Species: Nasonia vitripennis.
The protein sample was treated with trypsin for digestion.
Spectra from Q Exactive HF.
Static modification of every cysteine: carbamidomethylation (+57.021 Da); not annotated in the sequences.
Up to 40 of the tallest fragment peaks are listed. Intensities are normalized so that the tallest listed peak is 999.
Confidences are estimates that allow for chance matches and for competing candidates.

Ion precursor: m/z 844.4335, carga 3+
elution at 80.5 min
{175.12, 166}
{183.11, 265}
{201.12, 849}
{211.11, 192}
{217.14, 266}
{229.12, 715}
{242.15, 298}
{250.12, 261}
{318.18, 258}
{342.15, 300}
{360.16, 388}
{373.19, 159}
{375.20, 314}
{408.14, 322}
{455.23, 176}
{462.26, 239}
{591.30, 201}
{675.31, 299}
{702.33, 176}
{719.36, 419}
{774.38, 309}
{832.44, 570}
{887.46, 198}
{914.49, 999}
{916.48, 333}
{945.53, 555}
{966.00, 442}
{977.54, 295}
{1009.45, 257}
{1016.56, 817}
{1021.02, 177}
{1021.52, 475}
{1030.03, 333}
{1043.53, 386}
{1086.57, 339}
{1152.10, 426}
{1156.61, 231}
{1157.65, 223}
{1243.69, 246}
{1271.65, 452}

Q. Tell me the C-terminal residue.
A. The residue is lysine (K).

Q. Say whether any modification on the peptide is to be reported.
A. No modification to report.

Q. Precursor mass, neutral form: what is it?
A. It is 2530.279 Da, since (m/z − 1.00728) × 3 gives that value.

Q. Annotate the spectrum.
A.
462.26,y4
591.30,y5
719.36,y6
832.44,y7
945.53,y8
1016.56,y9
1243.69,y11
966.00,y17^2+
1030.03,y18^2+
1086.57,y19^2+
1152.10,y20^2+
229.12,b2
360.16,b3
702.33,y6-17
1021.02,y18-18^2+
1021.52,y18-17^2+
211.11,b2-18
342.15,b3-18
455.23,b4-18
201.12,a2
242.15,internal IQ
373.19,internal MIQ

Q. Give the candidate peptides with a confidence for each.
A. EVMIQVEEDSKNIALLQESLDK [high]